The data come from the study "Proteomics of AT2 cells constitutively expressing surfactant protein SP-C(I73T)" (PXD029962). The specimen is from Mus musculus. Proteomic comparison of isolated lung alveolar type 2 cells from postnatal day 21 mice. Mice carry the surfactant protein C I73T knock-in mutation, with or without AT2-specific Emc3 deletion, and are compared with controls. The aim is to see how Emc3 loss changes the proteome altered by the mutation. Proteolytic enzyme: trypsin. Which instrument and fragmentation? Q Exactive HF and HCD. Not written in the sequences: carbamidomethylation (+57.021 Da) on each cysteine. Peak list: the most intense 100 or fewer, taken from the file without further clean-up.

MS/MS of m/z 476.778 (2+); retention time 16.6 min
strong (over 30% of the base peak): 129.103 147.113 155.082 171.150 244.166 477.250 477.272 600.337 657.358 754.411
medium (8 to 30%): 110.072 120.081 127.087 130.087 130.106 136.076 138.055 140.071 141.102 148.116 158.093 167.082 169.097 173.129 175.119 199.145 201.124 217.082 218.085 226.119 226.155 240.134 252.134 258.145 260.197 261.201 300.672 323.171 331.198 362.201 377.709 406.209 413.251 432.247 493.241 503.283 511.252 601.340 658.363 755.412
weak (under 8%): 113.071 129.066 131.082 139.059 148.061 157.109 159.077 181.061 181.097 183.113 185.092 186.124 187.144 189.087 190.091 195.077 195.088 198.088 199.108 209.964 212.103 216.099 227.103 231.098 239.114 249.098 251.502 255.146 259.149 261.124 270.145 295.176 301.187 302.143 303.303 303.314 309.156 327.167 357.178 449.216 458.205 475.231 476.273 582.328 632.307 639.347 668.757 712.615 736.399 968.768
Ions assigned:
  127.087 PG-CO internal
  129.103 y1-H2O
  130.087 y1-NH3
  130.106 y1-H2O iso1
  141.102 PA-CO internal
  147.113 y1
  148.116 y1 iso1
  155.082 PG internal
  167.082 SP-H2O internal
  169.097 PA internal
  171.150 a2
  185.092 SP internal
  189.087 TS internal
  199.145 b2
  226.119 GPA internal
  226.155 y2-H2O
  244.166 y2
  252.134 PGP internal
  270.145 PAT internal
  300.672 y6++
  323.171 PGPA internal
  327.167 GPAT internal
  331.198 y3
  357.178 PATS internal
  377.709 y8++
  432.247 y4
  503.283 y5
  511.252 PGPATS internal
  582.328 y6-H2O
  600.337 y6
  601.340 y6 iso1
  639.347 y7-H2O
  657.358 y7
  658.363 y7 iso1
  736.399 y8-H2O
  754.411 y8
  755.412 y8 iso1
Sequences that fit:
- VVPGPATSPK: 0.99
Modifications: none | Formula: C43H73N11O13 | Matched intensity: 61% | Backbone bonds with an ion: 8 of 9 | From protein: Uncharacterized protein C6orf132 homolog (Q91Z58) | Location: 629-638 | Species: Mus musculus | Residues the ladder does not order: none